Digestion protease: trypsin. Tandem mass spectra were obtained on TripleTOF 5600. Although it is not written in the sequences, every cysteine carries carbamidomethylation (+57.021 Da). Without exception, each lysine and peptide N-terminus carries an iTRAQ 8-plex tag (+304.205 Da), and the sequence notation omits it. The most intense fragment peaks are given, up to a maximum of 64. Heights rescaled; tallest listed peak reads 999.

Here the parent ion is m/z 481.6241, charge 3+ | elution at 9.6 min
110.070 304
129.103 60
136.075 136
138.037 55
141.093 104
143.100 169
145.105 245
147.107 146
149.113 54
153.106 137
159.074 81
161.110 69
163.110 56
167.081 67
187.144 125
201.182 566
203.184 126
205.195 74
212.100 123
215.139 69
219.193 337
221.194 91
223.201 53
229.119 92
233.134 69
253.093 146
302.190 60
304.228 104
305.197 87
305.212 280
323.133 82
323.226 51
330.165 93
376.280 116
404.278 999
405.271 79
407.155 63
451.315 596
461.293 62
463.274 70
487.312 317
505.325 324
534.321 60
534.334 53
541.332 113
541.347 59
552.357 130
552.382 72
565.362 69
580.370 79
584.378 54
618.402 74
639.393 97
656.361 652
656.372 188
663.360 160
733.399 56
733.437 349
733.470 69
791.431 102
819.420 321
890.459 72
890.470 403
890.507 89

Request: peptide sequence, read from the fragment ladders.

The precursor ion at m/z 481.6241 carries charge 3+, so its neutral mass is 1441.850 Da.

The y series is read from the C-terminus and starts from water plus a proton (19.018):
y1 451.315: +432.297 = K(+304.21)
y2 552.357: +101.042 = T
y3 639.393: +87.036 = S
From the final y ion to the whole peptide (MH+): 803.46 = an unread stretch

b series, reading in from the N-terminus, initial value a proton (1.007):
b1 404.278: +403.271 = V with the terminal +304.21
b2 505.325: +101.047 = T
b3 618.402: +113.077 = L/I
b4 733.437: +115.035 = D

Given the precursor mass, the b ion at 733.437 and the y ion at 639.393 break bonds that are 71.04 apart: A

Matched peptide: VTLDASTK. Calculated mass: 1441.860 Da. The steps do not tell L from I, so the letters chosen there are not shown by the ladders.

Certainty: almost certain
Fragment ions: 451.315 -> y_1 | 552.357 -> y_2 | 639.393 -> y_3 | 404.278 -> b_1 | 505.325 -> b_2 | 618.402 -> b_3 | 733.437 -> b_4 | 487.312 -> b_2-H2O | 376.280 -> a_1 | 330.165 -> int TLD | 305.212 -> tag ion